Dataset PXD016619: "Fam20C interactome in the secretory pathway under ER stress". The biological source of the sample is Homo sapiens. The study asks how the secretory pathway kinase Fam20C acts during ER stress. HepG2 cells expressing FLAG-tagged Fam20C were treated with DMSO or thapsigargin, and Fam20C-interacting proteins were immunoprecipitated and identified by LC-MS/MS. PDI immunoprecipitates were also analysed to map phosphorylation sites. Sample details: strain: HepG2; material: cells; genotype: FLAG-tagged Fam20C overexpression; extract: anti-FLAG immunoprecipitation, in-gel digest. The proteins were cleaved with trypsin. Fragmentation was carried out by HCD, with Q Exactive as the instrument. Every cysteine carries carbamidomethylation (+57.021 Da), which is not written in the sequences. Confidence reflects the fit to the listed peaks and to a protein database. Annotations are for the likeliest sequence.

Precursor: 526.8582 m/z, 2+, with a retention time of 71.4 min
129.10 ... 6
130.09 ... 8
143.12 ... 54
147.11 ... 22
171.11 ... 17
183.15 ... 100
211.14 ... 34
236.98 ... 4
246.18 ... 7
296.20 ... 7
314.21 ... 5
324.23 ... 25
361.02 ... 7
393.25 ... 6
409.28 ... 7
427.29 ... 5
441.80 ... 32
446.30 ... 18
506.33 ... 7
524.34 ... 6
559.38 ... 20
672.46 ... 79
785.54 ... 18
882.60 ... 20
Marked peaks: 147.11 (y1), 246.18 (y2), 446.30 (y4), 559.38 (y5), 672.46 (y6), 785.54 (y7), 882.60 (y8), 441.80 (y8++), 171.11 (b2), 129.10 (y1-H2O), 130.09 (y1-NH3), 143.12 (a2), 183.15 (internal-PI-CO), 211.14 (internal-PI), 296.20 (internal-LLS-H2O), 314.21 (internal-LLS), 324.23 (internal-PIL), 427.29 (internal-ILLS), 524.34 (internal-PILLS)
Plausible peptides:
* AVPILLSLVK 99%
PTMs: none; Elemental formula: C51H93N11O12; Calculated monoisotopic mass: 1051.7005 Da; Precursor mass error: +1.3 ppm; Intensity explained: 94%; Bonds covered: 7 of 9; Source protein: GPI-anchor transamidase component PIGS (PIGS, Q96S52); Protein's organism: Homo sapiens; Precursor neutral mass: 1051.702 Da; Specificity: one end was not made by the enzyme; Residues the ladder does not order: A1-V2, S7-L8